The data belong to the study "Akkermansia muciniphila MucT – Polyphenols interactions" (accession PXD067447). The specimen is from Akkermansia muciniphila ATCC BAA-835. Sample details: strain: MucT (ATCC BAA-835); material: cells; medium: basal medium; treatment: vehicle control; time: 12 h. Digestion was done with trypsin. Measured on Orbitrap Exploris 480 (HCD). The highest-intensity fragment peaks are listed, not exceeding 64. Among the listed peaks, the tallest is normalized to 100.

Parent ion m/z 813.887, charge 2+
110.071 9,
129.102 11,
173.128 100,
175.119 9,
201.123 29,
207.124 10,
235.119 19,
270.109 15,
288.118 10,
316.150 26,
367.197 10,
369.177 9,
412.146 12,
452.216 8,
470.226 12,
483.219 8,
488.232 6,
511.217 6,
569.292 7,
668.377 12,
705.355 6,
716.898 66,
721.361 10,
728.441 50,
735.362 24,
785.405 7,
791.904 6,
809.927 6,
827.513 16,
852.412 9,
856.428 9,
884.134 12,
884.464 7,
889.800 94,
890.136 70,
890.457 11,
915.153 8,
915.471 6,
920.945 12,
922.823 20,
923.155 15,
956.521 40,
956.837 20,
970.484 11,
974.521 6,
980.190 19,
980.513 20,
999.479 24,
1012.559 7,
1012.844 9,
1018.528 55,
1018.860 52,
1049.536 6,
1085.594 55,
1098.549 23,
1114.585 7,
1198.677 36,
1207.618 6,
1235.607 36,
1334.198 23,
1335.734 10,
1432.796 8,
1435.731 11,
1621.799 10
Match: EADGGVVFDAEAVYGK
Match confidence: 0.90
Monoisotopic mass: 1625.7573 Da; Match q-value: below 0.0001; Order taken from the database: E1-V6, D9-V13, Y14-K16
Fragment ions: 129.10 y1-H2O+, 288.12 a3+, 367.20 y3+, 412.15 b5-H2O+, 511.22 b6-H2O+, 852.41 y8+, 999.48 y9+, 1098.55 y10+
Likely co-fragmented peptide: SLDATVPYYRDALGLGEPHIEEVPTQKVR, charge 4, m/z 814.18; its peaks: 175.12 y1+, 201.12 b2+, 316.15 b3+, 488.23 b5+, 728.44 y6+, 827.51 y7+, 1085.59 y9+, 1198.68 y10+, 1335.73 y11+, 1432.80 y12+